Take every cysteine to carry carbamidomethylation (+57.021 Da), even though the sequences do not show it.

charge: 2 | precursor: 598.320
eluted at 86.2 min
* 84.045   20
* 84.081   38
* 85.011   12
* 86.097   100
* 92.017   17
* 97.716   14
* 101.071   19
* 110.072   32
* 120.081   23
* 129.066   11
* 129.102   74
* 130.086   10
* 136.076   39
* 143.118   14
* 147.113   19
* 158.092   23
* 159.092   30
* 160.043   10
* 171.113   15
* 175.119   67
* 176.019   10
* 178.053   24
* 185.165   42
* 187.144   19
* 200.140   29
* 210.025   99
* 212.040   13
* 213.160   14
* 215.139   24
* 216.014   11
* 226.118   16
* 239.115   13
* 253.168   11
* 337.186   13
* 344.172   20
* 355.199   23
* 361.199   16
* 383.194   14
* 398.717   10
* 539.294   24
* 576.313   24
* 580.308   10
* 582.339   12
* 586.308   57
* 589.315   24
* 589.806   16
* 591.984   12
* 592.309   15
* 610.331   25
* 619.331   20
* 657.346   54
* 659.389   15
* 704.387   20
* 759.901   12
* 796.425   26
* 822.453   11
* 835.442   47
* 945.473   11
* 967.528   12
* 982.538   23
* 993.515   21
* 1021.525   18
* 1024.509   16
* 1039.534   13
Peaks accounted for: 175.119 y1 +R; 361.199 y2 +W; 586.308 y4 +PQ; 657.346 y5 +A; 383.194 b4; 539.294 b5 +R; 610.331 b6 +A; 835.442 b8 +PQ; 1021.525 b9 +W; 158.092 y1-NH3; 344.172 y2-NH3; 796.425 y6-NH3; 398.717 y6-NH3++; 84.045 a1; 355.199 a4; 582.339 a6; 589.315 prec-H2O++; 589.806 prec-NH3++; 86.097 imm. L/I; 101.071 imm. Q; 159.092 imm. W
ID: [-17.0265]-QGTIRAPQWR (confidence 0.99)
Mods: cyclisation to pyroglutamate on the N-terminus; Backbone bonds with an ion: 5 of 9; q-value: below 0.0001; Source protein: Large ribosomal subunit protein uL4 (rplD, P61058); Protein's organism: Staphylococcus aureus; Measured neutral mass: 1194.625 Da

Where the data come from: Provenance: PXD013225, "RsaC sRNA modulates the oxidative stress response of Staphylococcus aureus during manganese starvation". This sample is of Staphylococcus aureus origin. Experimental condition: material: cytoplasmic proteins; method: label-free nanoLC-MS/MS. The protease here was trypsin.